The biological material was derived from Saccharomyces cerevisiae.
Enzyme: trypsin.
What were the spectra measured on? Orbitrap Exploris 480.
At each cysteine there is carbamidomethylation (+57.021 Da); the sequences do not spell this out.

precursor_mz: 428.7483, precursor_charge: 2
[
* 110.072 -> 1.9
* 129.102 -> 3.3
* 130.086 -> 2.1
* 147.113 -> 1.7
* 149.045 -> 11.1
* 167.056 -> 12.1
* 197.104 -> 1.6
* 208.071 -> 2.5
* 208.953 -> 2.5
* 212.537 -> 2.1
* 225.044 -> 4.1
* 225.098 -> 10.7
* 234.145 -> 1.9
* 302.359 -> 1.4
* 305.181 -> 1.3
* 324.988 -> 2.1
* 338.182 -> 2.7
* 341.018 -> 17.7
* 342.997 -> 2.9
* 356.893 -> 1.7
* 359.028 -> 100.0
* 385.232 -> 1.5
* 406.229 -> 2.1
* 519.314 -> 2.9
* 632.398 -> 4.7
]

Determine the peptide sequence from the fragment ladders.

The precursor, m/z 428.7483 with charge state 2+, has neutral mass 855.482 Da.

With water plus a proton (19.018) as the starting point, the y ladder from the C-terminus reads:
y1 147.113: +128.095 = K
y2 234.145: +87.032 = S
y3 305.181: +71.036 = A
y4 406.229: +101.048 = T
y5 519.314: +113.085 = L/I
y6 632.398: +113.084 = L/I
Whole peptide (MH+) minus the last y ion: 224.09 = possibly H + S (order not shown)

b series (read from the N-terminus; start 1.007, a proton):
b2 225.098: +224.091 = possibly H + S (order not shown)
b3 338.182: +113.084 = L/I

What the steps support is [224.091]LLTASK; they leave the rest open. I and L are not distinguished.

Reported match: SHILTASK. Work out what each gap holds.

224.091: SH, 224.091 by calculation
The whole peptide comes to 855.481 Da, against 855.482 measured.

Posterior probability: 99%
Explained peaks:
y1 +K	147.11
y2 +S	234.15
y3 +A	305.18
y4 +T	406.23
y5 +L	519.31
y6 +I	632.40
y7^2 +H	385.23
b2 +SH	225.10
b3 +I	338.18
y1-H2O	129.10
y1-NH3	130.09
a2	197.10
imm. H	110.07